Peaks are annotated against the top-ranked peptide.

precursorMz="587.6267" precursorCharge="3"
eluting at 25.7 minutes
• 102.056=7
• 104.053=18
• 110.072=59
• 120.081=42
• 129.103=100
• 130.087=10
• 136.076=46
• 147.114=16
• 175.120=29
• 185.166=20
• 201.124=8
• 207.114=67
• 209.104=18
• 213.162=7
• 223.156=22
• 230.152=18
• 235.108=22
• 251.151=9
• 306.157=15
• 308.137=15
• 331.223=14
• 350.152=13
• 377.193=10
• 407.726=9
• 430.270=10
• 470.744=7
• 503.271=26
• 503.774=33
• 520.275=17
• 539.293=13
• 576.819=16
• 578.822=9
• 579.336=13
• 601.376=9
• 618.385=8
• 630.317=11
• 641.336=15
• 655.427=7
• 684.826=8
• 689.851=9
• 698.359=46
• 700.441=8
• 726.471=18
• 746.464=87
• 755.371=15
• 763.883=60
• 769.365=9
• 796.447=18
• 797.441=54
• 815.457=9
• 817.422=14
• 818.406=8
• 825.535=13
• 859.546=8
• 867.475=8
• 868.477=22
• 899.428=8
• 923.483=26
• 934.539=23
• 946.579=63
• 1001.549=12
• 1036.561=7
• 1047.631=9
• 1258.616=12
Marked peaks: y1 +R at 175.120 | y2 +R at 331.223 | y8 2+ at 470.744 | y9 2+ +V at 520.275 | y10 2+ +L at 576.819 | y11 2+ +E at 641.336 | y12 2+ +N at 698.359 | y13 2+ +M at 763.883 | b2 +SF at 235.108 | y12-NH3 2+ at 689.851 | y13-NH3 2+ at 755.371 | a2 at 207.114 | immonium E at 102.056 | immonium M at 104.053 | immonium H at 110.072 | immonium F at 120.081
Top candidate: SFMNELVAHATNDRR
Conf.: very high
Modifications: none; Elemental formula: C73H117N25O24S; Calculated mass: 1759.8424 Da; Share of listed intensity explained: 33%; From protein: Magnesium chelatase/cobaltochelatase (DEACI_4052, A0A8S0WA82); Taxon: Acididesulfobacillus acetoxydans; Stretches of unproven order: S1-F2, A8-D13

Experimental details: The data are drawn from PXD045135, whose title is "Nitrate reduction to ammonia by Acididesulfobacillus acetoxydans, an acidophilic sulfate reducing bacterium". Taxon: Acididesulfobacillus acetoxydans. Conditions of this sample: strain: DSM 29876; material: cells; medium: anoxic basal medium with glycerol and yeast extract; time: mid-exponential phase; treatment: nitrate as electron acceptor (20 mM nitrate). Digestion enzyme: trypsin. Which instrument and fragmentation? Orbitrap Exploris 480 and HCD.